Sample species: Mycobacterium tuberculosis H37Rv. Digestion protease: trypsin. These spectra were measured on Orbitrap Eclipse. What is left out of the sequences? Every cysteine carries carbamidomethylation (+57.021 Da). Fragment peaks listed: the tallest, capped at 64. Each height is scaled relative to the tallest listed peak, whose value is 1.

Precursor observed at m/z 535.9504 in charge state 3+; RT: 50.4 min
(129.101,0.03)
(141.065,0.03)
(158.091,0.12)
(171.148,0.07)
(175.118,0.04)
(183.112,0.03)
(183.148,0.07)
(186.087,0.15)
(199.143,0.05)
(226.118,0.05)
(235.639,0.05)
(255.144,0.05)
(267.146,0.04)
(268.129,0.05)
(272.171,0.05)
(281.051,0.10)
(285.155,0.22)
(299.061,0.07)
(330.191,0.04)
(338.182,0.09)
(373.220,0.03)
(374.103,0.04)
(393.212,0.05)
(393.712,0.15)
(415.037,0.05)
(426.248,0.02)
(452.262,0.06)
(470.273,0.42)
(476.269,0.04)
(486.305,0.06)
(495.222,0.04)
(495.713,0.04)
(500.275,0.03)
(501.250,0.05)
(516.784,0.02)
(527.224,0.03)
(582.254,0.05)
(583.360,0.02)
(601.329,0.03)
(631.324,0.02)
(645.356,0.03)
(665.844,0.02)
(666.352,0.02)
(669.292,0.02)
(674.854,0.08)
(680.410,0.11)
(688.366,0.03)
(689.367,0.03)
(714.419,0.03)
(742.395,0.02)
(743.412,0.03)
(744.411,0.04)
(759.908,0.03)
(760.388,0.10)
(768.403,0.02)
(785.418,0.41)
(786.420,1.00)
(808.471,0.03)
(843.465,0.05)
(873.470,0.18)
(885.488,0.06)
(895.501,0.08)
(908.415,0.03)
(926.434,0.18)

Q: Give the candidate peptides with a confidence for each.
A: SGLSQTHSGAPIPTPR, probability 0.99

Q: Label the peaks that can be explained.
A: y1-NH3 = 158.091, y1 = 175.118, internal GAP = 226.118, y4^2+ = 235.639, y2-NH3 = 255.144, y2 = 272.171, y3 = 373.220, y4-H2O = 452.262, y4 = 470.273, y10^2+ = 516.784, y5 = 583.360, y13-H2O^2+ = 665.844, y13-H2O^2+ isotope = 666.352, y13^2+ = 674.854, y6 = 680.410, y15^2+ = 759.908, y8 = 808.471, y9 = 895.501, b10-H2O = 908.415, b10 = 926.434
Further peaks fit a co-eluting peptide: NAVPSDLTPR/2 at m/z 535.29, with b2 = 186.087, b3 = 285.155, y4 = 486.305, y5 = 601.329, y6 = 688.366, y7 = 785.418